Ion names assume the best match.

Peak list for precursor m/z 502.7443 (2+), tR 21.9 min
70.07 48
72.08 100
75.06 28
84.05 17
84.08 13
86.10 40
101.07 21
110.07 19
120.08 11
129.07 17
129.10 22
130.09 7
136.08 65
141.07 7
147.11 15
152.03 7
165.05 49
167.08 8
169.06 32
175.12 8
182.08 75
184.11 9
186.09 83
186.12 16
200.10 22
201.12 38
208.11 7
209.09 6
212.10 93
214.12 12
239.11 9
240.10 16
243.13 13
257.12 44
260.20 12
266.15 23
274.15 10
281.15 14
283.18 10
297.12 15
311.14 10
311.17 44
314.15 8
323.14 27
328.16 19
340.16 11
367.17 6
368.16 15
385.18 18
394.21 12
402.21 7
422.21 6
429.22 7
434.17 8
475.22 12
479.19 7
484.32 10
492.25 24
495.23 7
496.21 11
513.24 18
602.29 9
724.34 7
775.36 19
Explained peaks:
| m/z | ion |
|---|---|
| 182.08 | y1 |
| 281.15 | y2 |
| 492.25 | y4 |
| 186.09 | b2 |
| 257.12 | b3 |
| 385.18 | b4 |
| 513.24 | b5 |
| 724.34 | b7 |
| 475.22 | y4-17 |
| 169.06 | b2-17 |
| 239.11 | b3-18 |
| 240.10 | b3-17 |
| 367.17 | b4-18 |
| 368.16 | b4-17 |
| 495.23 | b5-18 |
| 496.21 | b5-17 |
| 184.11 | int(PN-28) |
| 186.12 | int(NV-28) |
| 200.10 | int(QA) |
| 212.10 | int(PN) |
| 214.12 | int(NV) |
| 311.17 | int(PNV) |
| 328.16 | int(QAQ) |
| 340.16 | int(QPN) |
| 70.07 | imm(P) |
| 72.08 | imm(V) |
| 84.05 | imm(Q-17) |
| 101.07 | imm(Q) |
| 136.08 | imm(Y) |
Best candidate: GQAQQPNVY, 99%
Chemical formula: C43H65N13O15; Calculated monoisotopic mass: 1003.4723 Da; Error: +1.7 ppm; Share of listed intensity explained: 63%; Cleavages seen: 6 of 8; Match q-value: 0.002; Measured neutral mass: 1003.474 Da; Specificity: one end was not made by the enzyme

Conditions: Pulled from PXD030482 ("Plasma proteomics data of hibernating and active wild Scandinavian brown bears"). Taxonomy: Ursus arctos arctos. Digestion of the proteins employed trypsin. The instrument was Q Exactive HF, and the fragmentation method was HCD.